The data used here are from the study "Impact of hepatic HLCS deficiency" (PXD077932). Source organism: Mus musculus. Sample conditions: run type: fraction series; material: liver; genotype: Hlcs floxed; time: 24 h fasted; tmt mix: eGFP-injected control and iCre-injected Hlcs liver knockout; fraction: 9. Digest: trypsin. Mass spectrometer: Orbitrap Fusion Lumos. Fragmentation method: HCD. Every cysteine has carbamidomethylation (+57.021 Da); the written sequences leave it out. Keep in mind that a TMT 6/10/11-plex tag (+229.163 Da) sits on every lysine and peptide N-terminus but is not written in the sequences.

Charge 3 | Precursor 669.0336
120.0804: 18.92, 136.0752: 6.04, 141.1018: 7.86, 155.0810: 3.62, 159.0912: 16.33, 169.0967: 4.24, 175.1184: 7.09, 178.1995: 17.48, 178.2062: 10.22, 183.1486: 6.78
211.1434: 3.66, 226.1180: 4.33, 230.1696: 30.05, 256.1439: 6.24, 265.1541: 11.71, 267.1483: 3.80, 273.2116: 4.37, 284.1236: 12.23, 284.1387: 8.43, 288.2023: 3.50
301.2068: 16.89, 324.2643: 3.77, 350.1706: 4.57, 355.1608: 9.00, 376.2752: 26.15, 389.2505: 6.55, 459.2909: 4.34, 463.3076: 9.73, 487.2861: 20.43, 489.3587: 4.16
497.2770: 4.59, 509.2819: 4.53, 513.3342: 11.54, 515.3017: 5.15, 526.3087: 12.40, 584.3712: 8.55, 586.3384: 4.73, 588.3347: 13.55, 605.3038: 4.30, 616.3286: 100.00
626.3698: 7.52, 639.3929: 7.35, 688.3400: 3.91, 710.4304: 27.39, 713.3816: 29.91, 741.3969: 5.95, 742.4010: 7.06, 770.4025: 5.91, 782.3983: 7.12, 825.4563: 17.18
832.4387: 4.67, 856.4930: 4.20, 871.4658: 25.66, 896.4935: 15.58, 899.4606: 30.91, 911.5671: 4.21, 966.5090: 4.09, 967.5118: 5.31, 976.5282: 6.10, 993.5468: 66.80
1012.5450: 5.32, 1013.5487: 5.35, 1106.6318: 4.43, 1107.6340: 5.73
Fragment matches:
| m/z | ion |
|---|---|
| 175.1184 | y1 |
| 288.2023 | y2 |
| 389.2505 | y3 |
| 526.3087 | y4 |
| 639.3929 | y5 |
| 710.4304 | y6 |
| 825.4563 | y7 |
| 896.4935 | y8 |
| 993.5468 | y9 |
| 497.2770 | y9(2+) |
| 1106.6318 | y10 |
| 301.2068 | b1 |
| 487.2861 | b2 |
| 616.3286 | b3 |
| 713.3816 | b4 |
| 899.4606 | b5 |
| 1012.5450 | b6 |
| 509.2819 | y4-17 |
| 976.5282 | y9-17 |
| 273.2116 | a1 |
| 459.2909 | a2 |
| 588.3347 | a3 |
| 871.4658 | a5 |
| 141.1018 | int PA-28 |
| 169.0967 | int PA |
| 183.1486 | int LP-28 |
| 211.1434 | int LP |
| 256.1439 | int PW-28 |
| 284.1236 | int PAD |
| 284.1387 | int PW |
| 355.1608 | int PADA |
| 605.3038 | int PADALH |
| 159.0912 | immonium W |
| 230.1696 | whole tag |
| 1013.5487 | b6 isotope |
| 1107.6340 | y10 isotope |
Plausible peptides: {"AWEPWLPADALHTLR": 0.99}
Modifications: only the fixed ones
Formula: C92[13C]4H142N23[15N]O23
Bonds covered: 14 of 14
Source protein: Sphingomyelin phosphodiesterase (Smpd1, Q04519)
Location: 346-360
Species: Mus musculus
Observed mass: 2004.079 Da